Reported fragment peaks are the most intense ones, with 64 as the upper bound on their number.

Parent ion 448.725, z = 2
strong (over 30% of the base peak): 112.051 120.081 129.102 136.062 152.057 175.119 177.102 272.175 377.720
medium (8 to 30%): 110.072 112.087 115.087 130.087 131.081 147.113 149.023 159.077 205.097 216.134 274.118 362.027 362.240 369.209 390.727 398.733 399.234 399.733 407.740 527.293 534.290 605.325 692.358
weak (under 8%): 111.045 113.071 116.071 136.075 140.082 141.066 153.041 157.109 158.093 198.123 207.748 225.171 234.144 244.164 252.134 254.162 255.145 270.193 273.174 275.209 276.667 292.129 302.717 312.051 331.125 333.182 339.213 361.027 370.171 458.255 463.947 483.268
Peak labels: 147.11 [y1], 275.21 [y2], 362.24 [y3], 534.29 [y5], 605.33 [y6], 692.36 [y7], 205.10 [b2], 292.13 [b3], 129.10 [y1-H2O], 130.09 [y1-NH3], 274.12 [b3-H2O], 177.10 [a2], 331.13 [int SAGD], 120.08 [Imm-F]
Proposed peptide: GFSAGDSKK
Probability: 0.90
Modifications: none
Monoisotopic mass: 895.4399 Da
Explained intensity: 37%
Bonds covered: 6 of 8
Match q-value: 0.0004
Species: Neurospora crassa
Neutral mass: 895.435 Da
Order not shown by the fragments: G1-F2, G5-D6

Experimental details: The sample is from Neurospora crassa. Experimental condition: strain: FGSC 2489; genotype: wild type; medium: Vogel's salts, pre-grown on 2% sucrose; treatment: glucomannodextrins; dose: 2 mM; time: 2 minute; extract: IMAC phosphopeptide enrichment. The protease used was trypsin. MS used: Q Exactive.